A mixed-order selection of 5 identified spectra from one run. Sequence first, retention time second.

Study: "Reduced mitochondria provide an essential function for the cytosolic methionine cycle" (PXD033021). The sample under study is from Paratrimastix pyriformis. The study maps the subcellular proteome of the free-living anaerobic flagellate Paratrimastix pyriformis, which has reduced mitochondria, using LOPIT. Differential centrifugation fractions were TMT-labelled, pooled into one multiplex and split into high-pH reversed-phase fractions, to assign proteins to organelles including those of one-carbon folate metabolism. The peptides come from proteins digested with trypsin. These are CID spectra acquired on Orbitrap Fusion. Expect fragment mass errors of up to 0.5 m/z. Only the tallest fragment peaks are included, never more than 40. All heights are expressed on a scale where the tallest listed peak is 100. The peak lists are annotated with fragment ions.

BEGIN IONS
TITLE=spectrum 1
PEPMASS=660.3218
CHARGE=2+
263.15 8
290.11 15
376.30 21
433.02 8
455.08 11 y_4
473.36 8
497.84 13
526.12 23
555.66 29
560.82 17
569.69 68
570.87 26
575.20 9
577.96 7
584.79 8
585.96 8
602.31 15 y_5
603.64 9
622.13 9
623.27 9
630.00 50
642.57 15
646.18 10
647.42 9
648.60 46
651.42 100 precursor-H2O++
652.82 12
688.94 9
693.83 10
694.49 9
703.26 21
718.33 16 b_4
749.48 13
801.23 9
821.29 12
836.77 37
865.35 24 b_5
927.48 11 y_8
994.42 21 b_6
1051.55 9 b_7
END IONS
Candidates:
  (+229.16)-YDPLFEGSY | near certain, 99%
RT (min): 133.8

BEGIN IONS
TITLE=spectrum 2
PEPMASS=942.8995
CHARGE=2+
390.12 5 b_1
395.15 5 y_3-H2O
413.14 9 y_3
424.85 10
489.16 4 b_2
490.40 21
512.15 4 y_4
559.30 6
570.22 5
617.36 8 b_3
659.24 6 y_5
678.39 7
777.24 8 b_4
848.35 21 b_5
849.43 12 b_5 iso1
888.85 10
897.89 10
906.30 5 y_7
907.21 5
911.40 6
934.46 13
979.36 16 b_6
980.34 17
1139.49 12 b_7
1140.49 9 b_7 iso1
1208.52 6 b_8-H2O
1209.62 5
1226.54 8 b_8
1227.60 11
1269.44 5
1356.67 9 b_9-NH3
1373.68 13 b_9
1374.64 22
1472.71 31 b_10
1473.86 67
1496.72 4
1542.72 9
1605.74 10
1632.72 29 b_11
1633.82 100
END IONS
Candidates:
  (+229.16)-C(+57.02)VQC(+57.02)AMC(+57.02)SFVC(+57.02)PH | near certain, 99%
RT (min): 101.8

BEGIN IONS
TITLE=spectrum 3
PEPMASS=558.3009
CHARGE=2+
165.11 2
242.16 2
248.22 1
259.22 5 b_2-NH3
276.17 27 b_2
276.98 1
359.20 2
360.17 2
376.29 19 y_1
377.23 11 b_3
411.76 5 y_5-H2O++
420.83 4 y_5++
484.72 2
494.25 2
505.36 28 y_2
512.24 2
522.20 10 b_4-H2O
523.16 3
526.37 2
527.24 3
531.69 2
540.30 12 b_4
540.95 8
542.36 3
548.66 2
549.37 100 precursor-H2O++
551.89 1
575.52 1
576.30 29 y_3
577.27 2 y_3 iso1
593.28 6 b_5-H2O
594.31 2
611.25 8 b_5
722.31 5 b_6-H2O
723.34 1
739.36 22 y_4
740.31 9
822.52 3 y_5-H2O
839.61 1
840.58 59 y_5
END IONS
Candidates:
  FQTYAEK(+229.16) | near certain, 99%
RT (min): 52.4

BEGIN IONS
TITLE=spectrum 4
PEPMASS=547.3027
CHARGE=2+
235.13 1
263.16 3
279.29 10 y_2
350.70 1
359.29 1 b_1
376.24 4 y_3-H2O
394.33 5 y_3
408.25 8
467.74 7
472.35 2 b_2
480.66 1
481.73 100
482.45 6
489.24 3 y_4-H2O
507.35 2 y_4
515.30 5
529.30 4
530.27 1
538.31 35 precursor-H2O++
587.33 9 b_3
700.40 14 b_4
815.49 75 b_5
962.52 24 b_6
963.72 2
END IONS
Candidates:
  (+229.16)-ELDIDFL | near certain, 99%
RT (min): 160.8

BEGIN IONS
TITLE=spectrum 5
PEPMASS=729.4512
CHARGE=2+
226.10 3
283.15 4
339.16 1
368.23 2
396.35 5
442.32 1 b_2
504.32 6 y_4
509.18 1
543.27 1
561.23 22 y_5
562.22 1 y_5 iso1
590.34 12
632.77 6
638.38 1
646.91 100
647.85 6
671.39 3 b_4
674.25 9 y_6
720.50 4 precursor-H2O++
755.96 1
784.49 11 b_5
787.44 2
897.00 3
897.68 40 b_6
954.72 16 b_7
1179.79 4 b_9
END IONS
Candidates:
  (+229.16)-LVTQLLGPQIF | near certain, 99%
RT (min): 177.4